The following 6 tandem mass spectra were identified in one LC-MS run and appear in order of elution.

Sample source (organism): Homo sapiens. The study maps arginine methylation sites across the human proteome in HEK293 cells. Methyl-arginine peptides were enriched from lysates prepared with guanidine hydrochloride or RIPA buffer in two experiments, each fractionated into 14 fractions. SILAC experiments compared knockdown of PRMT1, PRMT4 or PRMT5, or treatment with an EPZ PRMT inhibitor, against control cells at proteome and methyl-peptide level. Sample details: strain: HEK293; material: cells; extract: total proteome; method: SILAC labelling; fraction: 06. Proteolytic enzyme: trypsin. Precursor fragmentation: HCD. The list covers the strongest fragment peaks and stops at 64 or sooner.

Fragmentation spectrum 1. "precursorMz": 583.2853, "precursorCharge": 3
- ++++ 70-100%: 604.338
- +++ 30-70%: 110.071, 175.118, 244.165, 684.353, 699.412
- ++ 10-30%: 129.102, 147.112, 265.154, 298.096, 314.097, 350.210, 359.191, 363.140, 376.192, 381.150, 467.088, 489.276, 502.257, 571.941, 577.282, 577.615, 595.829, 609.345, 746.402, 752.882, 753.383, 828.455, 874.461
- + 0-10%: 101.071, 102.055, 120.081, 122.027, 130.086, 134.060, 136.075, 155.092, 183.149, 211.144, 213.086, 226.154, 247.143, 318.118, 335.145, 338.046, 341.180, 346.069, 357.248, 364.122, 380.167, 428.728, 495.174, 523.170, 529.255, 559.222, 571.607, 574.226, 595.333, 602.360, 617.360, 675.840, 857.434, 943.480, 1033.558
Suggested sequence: ENHC[+57.0215]PTMLRPLSHR
How sure: 0.90
Matched intensity: 48%
Cleavages seen: 5 of 13
Peaks accounted for: y1 at 175.118; y5 at 609.345; y10^2+ at 604.338; y11^2+ at 684.353; y12^2+ at 752.882; y12^3+ at 502.257; b3 at 381.150; y10-H2O^2+ at 595.333; y10-NH3^2+ at 595.829; y11-NH3^2+ at 675.840; b3-H2O at 363.140; b3-NH3 at 364.122; b4-H2O at 523.170; a1 at 102.055; p-H2O^3+ at 577.282; p-NH3^3+ at 577.615; int(PL-CO) at 183.149; int(PL) at 211.144; int(HC[+57.0215]) at 298.096; immonium H at 110.071; y12^2+ M+1 at 753.383

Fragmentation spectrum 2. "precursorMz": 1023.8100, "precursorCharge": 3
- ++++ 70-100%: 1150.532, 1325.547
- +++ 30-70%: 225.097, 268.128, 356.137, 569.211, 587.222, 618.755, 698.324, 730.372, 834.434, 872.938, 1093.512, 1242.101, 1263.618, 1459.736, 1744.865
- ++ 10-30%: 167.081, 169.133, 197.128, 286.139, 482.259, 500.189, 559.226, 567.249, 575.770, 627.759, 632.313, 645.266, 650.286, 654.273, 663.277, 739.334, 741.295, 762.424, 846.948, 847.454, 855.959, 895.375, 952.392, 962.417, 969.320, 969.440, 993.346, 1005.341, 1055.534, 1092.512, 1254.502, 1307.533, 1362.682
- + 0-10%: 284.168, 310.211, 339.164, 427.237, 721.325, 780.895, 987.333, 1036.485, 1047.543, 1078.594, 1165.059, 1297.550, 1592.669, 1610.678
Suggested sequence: SHMSGSPGPGGSNTAPSTPVIGGSDKPGM[+15.9949]EEK
How sure: 0.90
Matched intensity: 61%
Cleavages seen: 12 of 31
Peaks accounted for: y13 at 1362.682; y14 at 1459.736; y14^2+ at 730.372; y15^2+ at 780.895; y17 at 1744.865; y17^2+ at 872.938; y24^2+ at 1165.059; y26^2+ at 1242.101; b2 at 225.097; b3 at 356.137; b5 at 500.189; b6 at 587.222; b8 at 741.295; b10 at 895.375; b11 at 952.392; b14 at 1254.502; b14^2+ at 627.759; b15 at 1325.547; b15^2+ at 663.277; b18 at 1610.678; y11-NH3^2+ at 567.249; b6-H2O at 569.211; b14-H2O^2+ at 618.755; b15-H2O at 1307.533; b15-H2O^2+ at 654.273; b18-H2O at 1592.669; a6 at 559.226; a15 at 1297.550; int(PV-CO) at 169.133; int(PV) at 197.128; int(PST-H2O) at 268.128; int(PST) at 286.139; int(PVI) at 310.211; int(SPGP) at 339.164; int(PSTPV) at 482.259

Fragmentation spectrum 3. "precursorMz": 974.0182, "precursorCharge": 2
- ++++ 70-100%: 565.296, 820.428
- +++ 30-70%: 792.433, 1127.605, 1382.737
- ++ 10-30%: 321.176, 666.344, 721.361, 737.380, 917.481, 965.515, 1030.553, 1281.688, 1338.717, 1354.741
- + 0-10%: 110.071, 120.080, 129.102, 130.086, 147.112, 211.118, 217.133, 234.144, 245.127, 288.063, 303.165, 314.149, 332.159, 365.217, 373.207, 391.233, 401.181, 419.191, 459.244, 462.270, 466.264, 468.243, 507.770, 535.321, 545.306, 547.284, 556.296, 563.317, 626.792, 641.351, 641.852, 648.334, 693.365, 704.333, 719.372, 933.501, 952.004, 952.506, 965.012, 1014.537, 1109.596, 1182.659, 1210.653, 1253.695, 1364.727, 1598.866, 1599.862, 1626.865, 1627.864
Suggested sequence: ARVSSGYVPPPVATPFSSK
How sure: 0.99
Matched intensity: 94%
Cleavages seen: 12 of 18
Peaks accounted for: y1 at 147.112; y2 at 234.144; y3 at 321.176; y4 at 468.243; y5 at 565.296; y6 at 666.344; y7 at 737.380; y9 at 933.501; y10 at 1030.553; y11 at 1127.605; b7 at 721.361; b8 at 820.428; b9 at 917.481; b9^2+ at 459.244; b10 at 1014.537; b10^2+ at 507.770; b11^2+ at 556.296; b12 at 1210.653; b13 at 1281.688; b13^2+ at 641.351; b14 at 1382.737; b16 at 1626.865; y1-H2O at 129.102; y1-NH3 at 130.086; y3-H2O at 303.165; y5-H2O at 547.284; y6-H2O at 648.334; y7-H2O at 719.372; y11-H2O at 1109.596; b2-NH3 at 211.118; b7-NH3 at 704.333; b14-H2O at 1364.727; a7 at 693.365; a8 at 792.433; a12 at 1182.659; a13 at 1253.695; a14 at 1354.741; a16 at 1598.866; p-H2O^2+ at 965.012; int(PF-CO) at 217.133; int(PF) at 245.127; int(PFS-H2O) at 314.149; int(PFS) at 332.159; int(PPVA) at 365.217; int(VPPP) at 391.233; int(PFSS) at 419.191; int(PPPVA) at 462.270; int(PPVAT) at 466.264; int(PPPVAT) at 563.317; immonium F at 120.080; b13^2+ M+1 at 641.852; p-H2O^2+ M+1 at 965.515; a16 M+1 at 1599.862; b16 M+1 at 1627.864

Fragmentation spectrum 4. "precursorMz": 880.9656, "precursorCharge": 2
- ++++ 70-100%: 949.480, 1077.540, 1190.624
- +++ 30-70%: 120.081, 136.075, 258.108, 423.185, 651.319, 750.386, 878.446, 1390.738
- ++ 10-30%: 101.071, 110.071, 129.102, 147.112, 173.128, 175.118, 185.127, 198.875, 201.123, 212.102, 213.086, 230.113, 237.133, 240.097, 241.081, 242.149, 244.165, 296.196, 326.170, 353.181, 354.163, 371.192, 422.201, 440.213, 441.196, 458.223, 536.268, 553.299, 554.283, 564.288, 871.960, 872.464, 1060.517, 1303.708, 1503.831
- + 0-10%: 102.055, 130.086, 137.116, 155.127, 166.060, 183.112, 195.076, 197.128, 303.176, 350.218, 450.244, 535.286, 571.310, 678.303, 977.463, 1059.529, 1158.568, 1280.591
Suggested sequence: QEISLLQAQVSNFQR
How sure: 0.99
Matched intensity: 71%
Cleavages seen: 13 of 14
Peaks accounted for: y1 at 175.118; y2 at 303.176; y3 at 450.244; y4 at 564.288; y5 at 651.319; y6 at 750.386; y7 at 878.446; y8 at 949.480; y9 at 1077.540; y10 at 1190.624; y11 at 1303.708; y12 at 1390.738; y13 at 1503.831; b2 at 258.108; b3 at 371.192; b4 at 458.223; b5 at 571.310; y9-H2O at 1059.529; y9-NH3 at 1060.517; b2-H2O at 240.097; b2-NH3 at 241.081; b3-H2O at 353.181; b3-NH3 at 354.163; b4-H2O at 440.213; b4-NH3 at 441.196; b5-H2O at 553.299; b5-NH3 at 554.283; a1 at 101.071; a2 at 230.113; p-H2O^2+ at 871.960; int(IS-CO) at 173.128; int(IS-H2O) at 183.112; int(IS) at 201.123; int(LQ) at 242.149; immonium E at 102.055; immonium F at 120.081; p-H2O^2+ M+1 at 872.464

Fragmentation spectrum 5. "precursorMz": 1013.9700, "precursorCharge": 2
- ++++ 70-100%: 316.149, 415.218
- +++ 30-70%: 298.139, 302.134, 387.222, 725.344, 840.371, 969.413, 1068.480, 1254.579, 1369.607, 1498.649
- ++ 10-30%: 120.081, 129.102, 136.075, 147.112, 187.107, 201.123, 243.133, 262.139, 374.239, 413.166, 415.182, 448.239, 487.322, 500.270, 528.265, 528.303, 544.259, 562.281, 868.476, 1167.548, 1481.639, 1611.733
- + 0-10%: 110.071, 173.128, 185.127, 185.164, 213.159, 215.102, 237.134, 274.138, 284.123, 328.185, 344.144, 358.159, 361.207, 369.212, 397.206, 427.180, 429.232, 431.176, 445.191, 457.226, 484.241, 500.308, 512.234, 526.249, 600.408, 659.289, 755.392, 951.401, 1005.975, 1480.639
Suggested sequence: ISDVIEDSVVEDYNSVDK via the M+1 peak
How sure: 0.90
Matched intensity: 80%
Cleavages seen: 16 of 17
Peaks accounted for: y1 at 147.112; y2 at 262.139; y3 at 361.207; y4 at 448.239; y5 at 562.281; y6 at 725.344; y7 at 840.371; y8 at 969.413; y9 at 1068.480; y10 at 1167.548; y11 at 1254.579; y12 at 1369.607; y13 at 1498.649; y14 at 1611.733; b2 at 201.123; b3 at 316.149; b4 at 415.218; b5 at 528.303; y1-H2O at 129.102; y8-H2O at 951.401; y13-H2O at 1480.639; b3-H2O at 298.139; b4-H2O at 397.206; a2 at 173.128; a4 at 387.222; a5 at 500.308; int(VI-CO) at 185.164; int(SV) at 187.107; int(VI) at 213.159; int(DV) at 215.102; int(IE) at 243.133; int(SDV-H2O) at 284.123; int(SDV) at 302.134; int(DVI) at 328.185; int(VED) at 344.144; int(IED) at 358.159; int(EDSV) at 431.176; int(IEDS) at 445.191; int(DVIE) at 457.226; immonium Y at 136.075; y13-H2O M+1 at 1481.639

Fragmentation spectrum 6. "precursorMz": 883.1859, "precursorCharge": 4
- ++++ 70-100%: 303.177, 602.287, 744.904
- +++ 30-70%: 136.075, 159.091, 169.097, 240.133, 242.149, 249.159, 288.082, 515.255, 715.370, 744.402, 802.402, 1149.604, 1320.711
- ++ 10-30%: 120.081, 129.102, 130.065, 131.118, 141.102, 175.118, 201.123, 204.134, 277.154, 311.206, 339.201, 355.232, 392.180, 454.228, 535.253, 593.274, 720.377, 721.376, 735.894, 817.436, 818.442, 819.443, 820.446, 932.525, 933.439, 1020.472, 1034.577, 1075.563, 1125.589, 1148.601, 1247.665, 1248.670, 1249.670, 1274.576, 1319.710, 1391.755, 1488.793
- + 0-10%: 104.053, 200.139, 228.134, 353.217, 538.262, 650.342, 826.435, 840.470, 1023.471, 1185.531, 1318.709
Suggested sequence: LQLYDLASGNLLETIDAHDGALWSMSLSPDQR
How sure: 0.90
Matched intensity: 35%
Cleavages seen: 11 of 31
Peaks accounted for: y1 at 175.118; y2 at 303.177; y4 at 515.255; y5 at 602.287; y6 at 715.370; y7 at 802.402; y8 at 933.439; y9 at 1020.472; b2 at 242.149; b3 at 355.232; b7 at 817.436; int(LYD) at 392.180; immonium M at 104.053; immonium Y at 136.075; immonium W at 159.091